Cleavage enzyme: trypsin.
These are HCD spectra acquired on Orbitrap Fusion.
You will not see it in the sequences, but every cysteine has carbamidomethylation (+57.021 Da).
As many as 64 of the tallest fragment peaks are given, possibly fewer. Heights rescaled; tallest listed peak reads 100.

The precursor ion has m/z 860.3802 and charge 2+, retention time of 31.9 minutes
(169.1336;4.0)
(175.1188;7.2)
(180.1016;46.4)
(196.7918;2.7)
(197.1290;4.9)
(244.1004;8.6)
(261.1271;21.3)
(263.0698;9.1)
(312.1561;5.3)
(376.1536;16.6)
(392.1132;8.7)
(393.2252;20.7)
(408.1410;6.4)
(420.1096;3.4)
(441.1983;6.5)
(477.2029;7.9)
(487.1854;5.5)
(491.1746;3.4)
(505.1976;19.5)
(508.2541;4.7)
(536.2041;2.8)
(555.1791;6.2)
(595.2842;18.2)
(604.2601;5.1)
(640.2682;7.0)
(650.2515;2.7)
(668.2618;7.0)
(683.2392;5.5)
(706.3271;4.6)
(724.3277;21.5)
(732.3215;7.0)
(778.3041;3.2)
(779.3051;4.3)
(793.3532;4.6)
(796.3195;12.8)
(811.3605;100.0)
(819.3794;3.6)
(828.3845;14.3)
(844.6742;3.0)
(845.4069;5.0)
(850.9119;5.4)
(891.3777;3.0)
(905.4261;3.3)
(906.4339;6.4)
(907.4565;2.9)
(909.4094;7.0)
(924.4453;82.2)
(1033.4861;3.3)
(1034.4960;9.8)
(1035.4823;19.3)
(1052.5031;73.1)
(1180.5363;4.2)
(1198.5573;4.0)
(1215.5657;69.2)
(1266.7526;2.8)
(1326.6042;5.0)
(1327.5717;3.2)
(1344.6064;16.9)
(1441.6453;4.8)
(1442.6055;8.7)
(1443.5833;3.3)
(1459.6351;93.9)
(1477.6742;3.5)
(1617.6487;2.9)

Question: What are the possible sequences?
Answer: LM[Oxidation]DEYQLSESDAFR (confidence 99%)

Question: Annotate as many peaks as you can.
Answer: 175.1188 [y1]; 393.2252 [y3]; 508.2541 [y4]; 595.2842 [y5]; 724.3277 [y6]; 811.3605 [y7]; 924.4453 [y8]; 1052.5031 [y9]; 1215.5657 [y10]; 1344.6064 [y11]; 1459.6351 [y12]; 261.1271 [b2]; 376.1536 [b3]; 505.1976 [b4]; 668.2618 [b5]; 796.3195 [b6]; 909.4094 [b7]; 793.3532 [y7-H2O]; 906.4339 [y8-H2O]; 1034.4960 [y9-H2O]; 1035.4823 [y9-NH3]; 1326.6042 [y11-H2O]; 1327.5717 [y11-NH3]; 1442.6055 [y12-NH3]; 197.1290 [b2-CH4SO]; 312.1561 [b3-CH4SO]; 441.1983 [b4-CH4SO]; 487.1854 [b4-H2O]; 604.2601 [b5-CH4SO]; 650.2515 [b5-H2O]; 732.3215 [b6-CH4SO]; 778.3041 [b6-H2O]; 845.4069 [b7-CH4SO]; 477.2029 [a4]; 640.2682 [a5]; 828.3845 [prec-CH4SO 2+]; 263.0698 [internal M[Oxidation]D]; 392.1132 [internal M[Oxidation]DE]; 408.1410 [internal DEY]; 555.1791 [internal M[Oxidation]DEY]